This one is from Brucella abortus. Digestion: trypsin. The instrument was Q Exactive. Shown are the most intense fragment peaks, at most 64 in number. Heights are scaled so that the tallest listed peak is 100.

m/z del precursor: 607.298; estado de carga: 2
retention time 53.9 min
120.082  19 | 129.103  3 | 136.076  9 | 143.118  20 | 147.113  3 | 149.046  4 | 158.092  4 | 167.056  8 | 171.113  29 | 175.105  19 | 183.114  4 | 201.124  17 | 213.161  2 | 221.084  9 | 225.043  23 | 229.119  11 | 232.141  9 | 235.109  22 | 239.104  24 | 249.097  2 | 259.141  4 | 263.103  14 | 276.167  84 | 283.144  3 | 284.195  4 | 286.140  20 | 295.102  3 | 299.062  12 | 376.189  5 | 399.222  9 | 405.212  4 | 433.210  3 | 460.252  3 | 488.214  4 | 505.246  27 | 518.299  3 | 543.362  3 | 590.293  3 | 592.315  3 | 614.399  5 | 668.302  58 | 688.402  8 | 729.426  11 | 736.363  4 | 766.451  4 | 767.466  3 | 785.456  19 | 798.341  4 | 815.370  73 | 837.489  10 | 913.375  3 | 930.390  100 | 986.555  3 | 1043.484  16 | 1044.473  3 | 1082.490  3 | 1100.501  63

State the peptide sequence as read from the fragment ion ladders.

A precursor at m/z 607.298 with charge 2+ means a neutral mass of 1212.581 Da.

Stepping through the y ions from the C-terminus, beginning from water plus a proton (19.018):
y2 276.167: +257.149 = a gap that could be E + K, or R + T
y4 505.246: +229.079 = a gap that could be D + N
y5 668.302: +163.056 = Y
y6 815.370: +147.068 = F
y7 930.390: +115.020 = D
y8 1043.484: +113.094 = L/I
y9 1100.501: +57.017 = G
From the last y ion up to MH+: 113.09 = L/I

b series from the N-terminal end, starting value H+ (1.007):
b2 171.113: +170.106 = a gap that could be A + V, or G + L/I
b3 284.195: +113.082 = L/I
b4 399.222: +115.027 = D

So far the sequence reads LGLDFY<229.079><257.149>, with masses in place of the unread parts. L is written for L/I.

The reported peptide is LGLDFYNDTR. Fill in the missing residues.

229.079: ND, 229.070 by calculation
257.149: TR, 257.149 by calculation
The whole peptide comes to 1212.578 Da, against 1212.581 measured.

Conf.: almost certain
Peaks accounted for: {"276.167": "y2", "505.246": "y4", "668.302": "y5", "815.370": "y6", "930.390": "y7", "1043.484": "y8", "1100.501": "y9", "171.113": "b2", "284.195": "b3", "399.222": "b4", "158.092": "y1-NH3", "259.141": "y2-NH3", "488.214": "y4-NH3", "798.341": "y6-NH3", "913.375": "y7-NH3", "1082.490": "y9-H2O", "143.118": "a2", "201.124": "int. LD-CO", "229.119": "int. LD", "235.109": "int. DF-CO", "263.103": "int. DF", "286.140": "int. GLD", "376.189": "int. LDF", "433.210": "int. GLDF", "120.082": "imm F", "136.076": "imm Y"}